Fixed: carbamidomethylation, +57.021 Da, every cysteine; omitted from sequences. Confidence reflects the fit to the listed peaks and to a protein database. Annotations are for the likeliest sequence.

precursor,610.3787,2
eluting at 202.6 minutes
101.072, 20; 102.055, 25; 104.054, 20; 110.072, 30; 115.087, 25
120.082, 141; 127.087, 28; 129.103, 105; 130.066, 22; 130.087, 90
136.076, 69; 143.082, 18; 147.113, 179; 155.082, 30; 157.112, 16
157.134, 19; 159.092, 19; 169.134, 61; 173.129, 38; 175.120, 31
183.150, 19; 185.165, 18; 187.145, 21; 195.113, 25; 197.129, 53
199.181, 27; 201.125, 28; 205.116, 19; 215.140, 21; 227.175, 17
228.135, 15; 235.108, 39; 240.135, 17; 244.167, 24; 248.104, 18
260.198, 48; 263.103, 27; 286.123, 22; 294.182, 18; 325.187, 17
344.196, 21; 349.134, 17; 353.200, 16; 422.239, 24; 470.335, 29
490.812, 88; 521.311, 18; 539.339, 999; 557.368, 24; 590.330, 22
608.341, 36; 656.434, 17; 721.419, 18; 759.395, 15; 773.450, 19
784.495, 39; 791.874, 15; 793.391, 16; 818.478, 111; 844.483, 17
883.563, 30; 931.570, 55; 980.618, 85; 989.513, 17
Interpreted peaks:
ion	m/z
Q immonium	101.072
a(1)	115.087
y(1)-H2O	129.103
y(1)-NH3	130.087
b(1)	143.082
y(1)	147.113
int. PV-CO	169.134
int. PP	195.113
int. PV	197.129
int. LI-CO	199.181
int. LI	227.175
int. VQ	228.135
b(2)	240.135
y(2)	260.198
int. PPV	294.182
int. PVQ	325.187
int. PPVQ	422.239
y(4)	470.335
y(9) 2+	490.812
int. PPVQV	521.311
y(10) 2+	539.339
y(5)	557.368
int. PPVQVS	608.341
y(6)	656.434
y(7)	784.495
y(8)	883.563
y(9)	980.618
Proposed sequence: [Carbamyl]-VPPVQVSPLIK [99%]
Theoretical neutral mass: 1218.7336 Da
Precursor mass error: +7.6 ppm
Cleavages seen: 9 of 10
Protein match: ATP synthase F(0) complex subunit e, mitochondrial (ATP5ME, P56385)
Residues: 2-12

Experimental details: The sample derives from Homo sapiens. Sample conditions: material: cell line; strain: IGROV1. Digestion was done with trypsin. The experiment used HCD for fragmentation.